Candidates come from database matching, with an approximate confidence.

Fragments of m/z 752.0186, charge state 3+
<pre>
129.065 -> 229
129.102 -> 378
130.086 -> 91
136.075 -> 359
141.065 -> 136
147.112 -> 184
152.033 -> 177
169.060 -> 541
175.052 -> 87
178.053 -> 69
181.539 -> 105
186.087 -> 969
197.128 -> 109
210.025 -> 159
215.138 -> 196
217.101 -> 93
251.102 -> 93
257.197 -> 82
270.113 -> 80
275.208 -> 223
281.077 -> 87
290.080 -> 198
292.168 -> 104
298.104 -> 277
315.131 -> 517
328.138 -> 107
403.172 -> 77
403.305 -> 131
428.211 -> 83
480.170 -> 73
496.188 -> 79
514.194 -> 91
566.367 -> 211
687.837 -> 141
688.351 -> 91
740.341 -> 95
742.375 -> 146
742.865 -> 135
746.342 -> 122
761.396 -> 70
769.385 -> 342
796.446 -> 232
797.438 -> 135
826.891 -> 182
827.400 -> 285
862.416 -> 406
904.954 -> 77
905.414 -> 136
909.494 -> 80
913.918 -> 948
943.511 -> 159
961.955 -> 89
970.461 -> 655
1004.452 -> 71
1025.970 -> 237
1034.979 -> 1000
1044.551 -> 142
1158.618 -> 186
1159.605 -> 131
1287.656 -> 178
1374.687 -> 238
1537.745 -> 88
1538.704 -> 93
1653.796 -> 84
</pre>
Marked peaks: y(1)-H2O = 129.10 | y(1)-NH3 = 130.09 | imm. Y = 136.08 | y(1) = 147.11 | b(2)-NH3 = 169.06 | internal CA = 175.05 | b(2) = 186.09 | internal LC = 217.10 | internal YS = 251.10 | y(2)-H2O = 257.20 | y(2) = 275.21 | internal CAD = 290.08 | b(3)-NH3 = 298.10 | b(3) = 315.13 | y(3) = 403.31 | b(4) = 428.21 | b(5)-NH3 = 514.19 | y(4) = 566.37 | y(11)++ = 687.84 | p-NH3+++ = 746.34 | y(12)++ = 769.39 | y(6) = 796.45 | y(13)++ = 826.89 | y(14)++ = 862.42 | y(15)-NH3++ = 905.41 | y(15)++ = 913.92 | y(7) = 943.51 | y(16)-NH3++ = 961.96 | y(16)++ = 970.46 | y(17)-H2O++ = 1025.97 | y(17)++ = 1034.98 | y(9) = 1158.62 | y(10) = 1287.66 | y(11) = 1374.69 | y(12) = 1537.75
Proposed peptide: GQELCADYSENTFTEYKKK
Match confidence: secure, 99%
Formula: C98H148N24O35S | Precursor mass error: +3.5 ppm | Backbone bonds with an ion: 15 of 18 | Observed mass: 2253.034 Da | Order taken from the database: G1-Q2, N11-T12, T14-E15

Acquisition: Sampled organism(s): Homo sapiens. Enzyme used for proteolysis: trypsin. The measurements used Orbitrap Eclipse as the mass spectrometer and HCD for fragmentation.